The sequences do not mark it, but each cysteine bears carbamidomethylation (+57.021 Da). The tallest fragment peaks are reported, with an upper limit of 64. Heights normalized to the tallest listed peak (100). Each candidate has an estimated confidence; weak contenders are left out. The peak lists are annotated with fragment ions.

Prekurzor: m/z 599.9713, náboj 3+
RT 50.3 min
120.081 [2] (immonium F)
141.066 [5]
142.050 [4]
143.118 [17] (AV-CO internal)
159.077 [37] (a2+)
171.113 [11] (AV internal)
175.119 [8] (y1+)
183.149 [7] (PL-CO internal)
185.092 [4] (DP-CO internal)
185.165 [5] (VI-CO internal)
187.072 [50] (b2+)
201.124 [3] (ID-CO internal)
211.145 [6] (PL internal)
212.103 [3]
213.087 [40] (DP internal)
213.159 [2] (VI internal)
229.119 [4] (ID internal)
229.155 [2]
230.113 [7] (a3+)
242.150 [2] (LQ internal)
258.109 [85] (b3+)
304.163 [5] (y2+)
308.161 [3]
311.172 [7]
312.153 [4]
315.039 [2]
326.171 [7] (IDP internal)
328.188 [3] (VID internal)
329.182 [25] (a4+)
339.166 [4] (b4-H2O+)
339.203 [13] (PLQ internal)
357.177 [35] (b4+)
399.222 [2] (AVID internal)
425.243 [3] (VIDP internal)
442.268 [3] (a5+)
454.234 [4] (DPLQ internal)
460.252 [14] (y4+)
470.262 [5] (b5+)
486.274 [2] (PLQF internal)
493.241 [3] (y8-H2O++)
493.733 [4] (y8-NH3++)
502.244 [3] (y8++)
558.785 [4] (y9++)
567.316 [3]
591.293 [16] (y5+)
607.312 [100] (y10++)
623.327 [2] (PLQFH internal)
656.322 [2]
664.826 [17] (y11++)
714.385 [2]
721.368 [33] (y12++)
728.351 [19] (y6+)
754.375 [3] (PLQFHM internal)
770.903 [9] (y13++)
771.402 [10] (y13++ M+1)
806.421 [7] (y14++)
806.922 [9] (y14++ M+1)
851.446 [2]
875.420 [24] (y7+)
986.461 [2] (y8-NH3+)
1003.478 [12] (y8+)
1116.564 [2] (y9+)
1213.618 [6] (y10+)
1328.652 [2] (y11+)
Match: N[Deamidated]AAVIDPLQFHMGVER (firm)
Modifications: deamidation on N1
Chemical formula: C79H124N22O24S
Precursor error: +2.3 ppm
Backbone bonds with an ion: 13 of 15
Source protein: Ribosomal protein S6 kinase alpha-5 (RPS6KA5, O75582)
Residues: 387-402
Precursor neutral mass: 1796.892 Da

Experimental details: Sample species: Homo sapiens. Digestion enzyme: trypsin. The spectra were recorded with HCD fragmentation.